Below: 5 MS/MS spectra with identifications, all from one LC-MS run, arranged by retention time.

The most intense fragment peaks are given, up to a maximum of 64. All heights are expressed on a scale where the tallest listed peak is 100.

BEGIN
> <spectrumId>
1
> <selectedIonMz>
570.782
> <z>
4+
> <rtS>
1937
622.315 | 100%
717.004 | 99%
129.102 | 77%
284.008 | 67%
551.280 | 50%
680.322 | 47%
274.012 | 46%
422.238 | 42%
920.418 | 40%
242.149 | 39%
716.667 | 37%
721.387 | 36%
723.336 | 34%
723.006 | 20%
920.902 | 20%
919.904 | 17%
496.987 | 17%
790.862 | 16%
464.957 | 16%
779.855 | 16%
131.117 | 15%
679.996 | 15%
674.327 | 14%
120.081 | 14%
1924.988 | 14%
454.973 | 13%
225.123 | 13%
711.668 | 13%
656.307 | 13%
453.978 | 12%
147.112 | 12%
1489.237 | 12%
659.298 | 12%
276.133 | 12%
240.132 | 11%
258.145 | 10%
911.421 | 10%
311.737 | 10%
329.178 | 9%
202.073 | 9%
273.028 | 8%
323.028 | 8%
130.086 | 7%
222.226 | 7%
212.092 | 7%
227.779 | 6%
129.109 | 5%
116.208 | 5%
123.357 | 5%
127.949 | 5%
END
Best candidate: IQAKEESEEKEEQVAEFQK isolated at M+1, very likely, 90%
Backbone bonds with an ion: 9 of 18; Protein match: Tryptophan 2,3-dioxygenase (TDO2, P48775); Order not fixed by the main ion series: I1-Q2, S7-Q13, F17-Q18
Ions assigned:
- Imm-F, 120.081
- y1-H2O, 129.102
- y1-NH3, 130.086
- y1, 147.112
- b2-NH3, 225.123
- b2, 242.149
- y2-NH3, 258.145
- int. FQ, 276.133
- int. AKE, 329.178
- y3, 422.238
- y4, 551.280
- y5, 622.315
- y16+++, 656.307
- y11-NH3++, 674.327
- y17+++, 679.996
- b18+++, 711.668
- y6, 721.387
- b13++, 779.855
- y13++, 790.862
- y15++, 919.904
- b16-H2O++, 920.418

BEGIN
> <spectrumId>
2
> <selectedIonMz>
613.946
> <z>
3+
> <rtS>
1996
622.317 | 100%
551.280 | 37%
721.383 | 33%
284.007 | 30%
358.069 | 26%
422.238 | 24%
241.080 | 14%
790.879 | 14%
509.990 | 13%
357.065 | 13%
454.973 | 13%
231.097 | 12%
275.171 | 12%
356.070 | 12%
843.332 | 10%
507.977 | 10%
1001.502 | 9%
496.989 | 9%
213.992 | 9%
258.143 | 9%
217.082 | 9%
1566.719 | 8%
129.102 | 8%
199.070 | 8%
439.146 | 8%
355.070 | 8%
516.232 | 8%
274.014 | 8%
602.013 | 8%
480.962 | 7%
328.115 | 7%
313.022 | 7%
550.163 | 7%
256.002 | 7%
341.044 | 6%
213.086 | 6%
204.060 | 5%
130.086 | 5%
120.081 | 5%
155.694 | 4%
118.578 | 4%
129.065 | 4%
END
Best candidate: EESEEKEEQVAEFQK isolated at M+1, very likely, 90%
Backbone bonds with an ion: 6 of 14; Protein match: Tryptophan 2,3-dioxygenase (TDO2, P48775); Order not fixed by the main ion series: S3-Q9, Q14-K15
Ions assigned:
- Imm-F, 120.081
- y1-H2O, 129.102
- y1-NH3, 130.086
- int. ES-H2O, 199.070
- int. ES, 217.082
- a2, 231.097
- b2-H2O, 241.080
- y2-NH3, 258.143
- y2, 275.171
- b3-H2O, 328.115
- y3, 422.238
- y4, 551.280
- y5, 622.317
- y6, 721.383
- y13++, 790.879
- b7-H2O, 843.332

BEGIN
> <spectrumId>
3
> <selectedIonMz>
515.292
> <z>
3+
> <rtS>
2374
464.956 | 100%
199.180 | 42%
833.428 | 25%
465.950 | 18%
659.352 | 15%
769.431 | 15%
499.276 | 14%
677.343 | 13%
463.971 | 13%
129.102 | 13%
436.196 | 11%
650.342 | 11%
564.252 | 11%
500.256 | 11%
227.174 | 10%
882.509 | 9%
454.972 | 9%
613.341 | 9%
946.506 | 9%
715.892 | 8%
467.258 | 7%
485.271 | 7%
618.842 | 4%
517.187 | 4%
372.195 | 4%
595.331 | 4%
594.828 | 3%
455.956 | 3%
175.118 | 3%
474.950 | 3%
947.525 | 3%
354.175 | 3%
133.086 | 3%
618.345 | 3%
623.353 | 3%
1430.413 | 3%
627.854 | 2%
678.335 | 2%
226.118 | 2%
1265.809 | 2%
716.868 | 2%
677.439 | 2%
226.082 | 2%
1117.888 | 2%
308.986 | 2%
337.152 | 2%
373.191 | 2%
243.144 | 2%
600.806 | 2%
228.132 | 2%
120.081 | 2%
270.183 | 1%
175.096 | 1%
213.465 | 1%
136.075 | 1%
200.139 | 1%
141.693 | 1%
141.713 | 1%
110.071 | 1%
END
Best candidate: LLENKIGVLQNM(ox)R, near certain, 99%
Backbone bonds with an ion: 9 of 12; Protein match: Tryptophan 2,3-dioxygenase (TDO2, P48775); Order not fixed by the main ion series: N4-K5, G7-V8, N11-M12
Ions assigned:
- y1, 175.118
- a2, 199.180
- b2, 227.174
- int. IGV, 270.183
- y3-CH4SO, 372.195
- y3, 436.196
- int. LENK, 485.271
- y4-CH4SO, 500.256
- y4, 564.252
- y10++, 594.828
- y10++ M+1, 595.331
- y5-CH4SO, 613.341
- y11-H2O++, 650.342
- y11++, 659.352
- y5, 677.343
- y12++, 715.892
- y7-CH4SO, 769.431
- y7, 833.428
- y8-CH4SO, 882.509
- y8, 946.506

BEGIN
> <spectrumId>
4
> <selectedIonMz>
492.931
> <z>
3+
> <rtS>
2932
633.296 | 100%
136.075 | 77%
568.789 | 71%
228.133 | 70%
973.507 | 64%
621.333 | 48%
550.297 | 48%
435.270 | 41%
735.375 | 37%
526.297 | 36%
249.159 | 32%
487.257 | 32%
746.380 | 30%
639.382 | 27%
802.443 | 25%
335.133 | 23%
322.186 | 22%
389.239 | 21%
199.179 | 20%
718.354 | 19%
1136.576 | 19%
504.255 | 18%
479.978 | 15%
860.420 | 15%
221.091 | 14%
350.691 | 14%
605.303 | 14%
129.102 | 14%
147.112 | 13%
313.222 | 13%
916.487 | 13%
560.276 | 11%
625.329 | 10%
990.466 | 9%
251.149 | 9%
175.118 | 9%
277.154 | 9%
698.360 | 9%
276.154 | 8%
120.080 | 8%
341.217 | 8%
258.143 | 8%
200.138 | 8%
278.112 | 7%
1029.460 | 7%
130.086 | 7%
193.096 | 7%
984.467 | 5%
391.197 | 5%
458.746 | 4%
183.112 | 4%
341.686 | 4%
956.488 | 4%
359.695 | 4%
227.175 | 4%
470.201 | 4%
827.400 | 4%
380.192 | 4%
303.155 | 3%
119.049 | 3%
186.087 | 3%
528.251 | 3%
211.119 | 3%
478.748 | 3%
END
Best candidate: GGLIYGNYLHLEK, near certain, 99%
Backbone bonds with an ion: 10 of 12; Protein match: Tryptophan 2,3-dioxygenase (TDO2, P48775); Order not fixed by the main ion series: G1-L3
Ions assigned:
- y1-H2O, 129.102
- y1-NH3, 130.086
- Imm-Y, 136.075
- y1, 147.112
- int. YG-CO, 193.096
- int. LI-CO, 199.179
- a3, 200.138
- int. YG, 221.091
- int. LI, 227.175
- b3, 228.133
- int. IY-CO, 249.159
- int. LH, 251.149
- y2-H2O, 258.143
- y2, 276.154
- int. IY, 277.154
- int. NY, 278.112
- a4, 313.222
- int. YGN, 335.133
- b4, 341.217
- int. HLE, 380.192
- y3, 389.239
- int. NYL, 391.197
- y7++, 458.746
- y8-NH3++, 478.748
- y8++, 487.257
- y4, 526.297
- y9-NH3++, 560.276
- y9++, 568.789
- y10++, 625.329
- y5, 639.382
- y6, 802.443
- y7, 916.487
- y8-NH3, 956.488
- y8, 973.507
- y9, 1136.576

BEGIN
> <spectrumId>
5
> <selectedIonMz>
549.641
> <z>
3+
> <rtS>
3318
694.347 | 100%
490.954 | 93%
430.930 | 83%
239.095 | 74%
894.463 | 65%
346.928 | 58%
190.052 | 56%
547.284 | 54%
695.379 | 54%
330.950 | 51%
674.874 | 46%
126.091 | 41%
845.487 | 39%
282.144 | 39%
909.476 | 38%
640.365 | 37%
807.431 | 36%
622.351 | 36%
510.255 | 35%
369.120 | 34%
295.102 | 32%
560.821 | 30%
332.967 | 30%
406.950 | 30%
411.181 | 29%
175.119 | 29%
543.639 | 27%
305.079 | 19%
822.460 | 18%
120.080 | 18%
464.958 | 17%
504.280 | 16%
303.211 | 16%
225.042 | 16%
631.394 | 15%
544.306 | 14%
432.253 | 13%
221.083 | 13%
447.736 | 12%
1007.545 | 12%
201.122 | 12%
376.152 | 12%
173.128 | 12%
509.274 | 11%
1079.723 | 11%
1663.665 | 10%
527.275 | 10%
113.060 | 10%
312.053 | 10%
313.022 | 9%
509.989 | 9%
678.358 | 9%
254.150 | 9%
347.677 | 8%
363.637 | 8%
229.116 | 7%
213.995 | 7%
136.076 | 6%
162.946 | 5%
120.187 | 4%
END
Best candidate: (ac)-QKEVLLSLFDEKR, near certain, 99%
Backbone bonds with an ion: 10 of 12; Protein match: Tryptophan 2,3-dioxygenase (TDO2, P48775); Order not fixed by the main ion series: Q1-K2, E3-V4
Ions assigned:
- Imm-F, 120.080
- int. LS-CO, 173.128
- y1, 175.119
- int. LS, 201.122
- int. EV, 229.116
- b2-NH3, 282.144
- y2, 303.211
- y5++, 347.677
- b3-NH3, 411.181
- y3, 432.253
- y7++, 447.736
- y8++, 504.280
- b4-H2O, 509.274
- b4-NH3, 510.255
- b4, 527.275
- prec-H2O+++, 543.639
- y4, 547.284
- y9++, 560.821
- b5-H2O, 622.351
- b5, 640.365
- y11++, 674.874
- y5, 694.347
- y6, 807.431
- b7-H2O, 822.460
- y7, 894.463
- y8, 1007.545

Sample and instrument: Source organism: Homo sapiens. The sample was digested using trypsin. The spectra were recorded with HCD fragmentation.